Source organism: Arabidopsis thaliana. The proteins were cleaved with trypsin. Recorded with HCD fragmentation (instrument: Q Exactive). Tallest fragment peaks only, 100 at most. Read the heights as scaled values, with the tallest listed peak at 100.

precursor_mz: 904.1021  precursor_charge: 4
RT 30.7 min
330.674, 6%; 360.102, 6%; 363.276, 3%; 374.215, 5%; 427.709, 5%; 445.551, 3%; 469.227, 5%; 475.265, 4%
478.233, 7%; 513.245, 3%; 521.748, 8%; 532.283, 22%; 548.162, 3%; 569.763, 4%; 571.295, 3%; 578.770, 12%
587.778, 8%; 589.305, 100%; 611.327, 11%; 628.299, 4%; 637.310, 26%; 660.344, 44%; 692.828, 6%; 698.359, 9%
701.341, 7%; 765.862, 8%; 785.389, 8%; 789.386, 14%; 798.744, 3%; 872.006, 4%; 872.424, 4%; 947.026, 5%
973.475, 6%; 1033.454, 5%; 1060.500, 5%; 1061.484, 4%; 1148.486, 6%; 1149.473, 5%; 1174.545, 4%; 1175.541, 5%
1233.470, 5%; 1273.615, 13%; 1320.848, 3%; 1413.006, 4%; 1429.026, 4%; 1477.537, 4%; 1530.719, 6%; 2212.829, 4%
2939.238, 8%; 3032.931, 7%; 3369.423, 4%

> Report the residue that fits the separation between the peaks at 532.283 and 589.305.
The spacing comes out at 57.022. That corresponds to glycine (G), residue mass 57.021.

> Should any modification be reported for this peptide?
Yes: phosphorylation on S19 and phosphorylation on S21.

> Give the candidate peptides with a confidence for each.
RPAASGASSSTSNVQENGS(ph)GS(ph)EDEDEDEAGGTQAR (almost certain, 99%)

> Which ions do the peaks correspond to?
| m/z | ion |
|---|---|
| 330.674 | y7²⁺ |
| 360.102 | int(DED) |
| 374.215 | y3 |
| 427.709 | b10-H2O²⁺ |
| 475.265 | y4 |
| 478.233 | b11-H2O²⁺ |
| 521.748 | b12-H2O²⁺ |
| 532.283 | y5 |
| 571.295 | y6-H2O |
| 578.770 | b13-H2O²⁺ |
| 587.778 | b13²⁺ |
| 589.305 | y6 |
| 611.327 | b7 |
| 628.299 | b14-H2O²⁺ |
| 637.310 | b14²⁺ |
| 660.344 | y7 |
| 692.828 | b15-NH3²⁺ |
| 698.359 | b8 |
| 701.341 | b15²⁺ |
| 765.862 | b16²⁺ |
| 785.389 | b9 |
| 789.386 | y8 |
| 872.424 | b10 |
| 973.475 | b11 |
| 1033.454 | y10 |
| 1060.500 | b12 |
| 1148.486 | y11 |
| 1174.545 | b13 |
| 1175.541 | b13 M+1 |
| 1233.470 | b24²⁺ |
| 1273.615 | b14 |
| 1413.006 | b27²⁺ |
| 1477.537 | b28²⁺ |
| 1530.719 | b16 |

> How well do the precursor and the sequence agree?
The deviation from the calculated m/z of 904.1012 is +0.9 ppm.

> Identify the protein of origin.
DDRGK domain-containing protein 1 (At4g27120, Q94C53), residues 59 to 93; it is shared, with other genes numbering 1.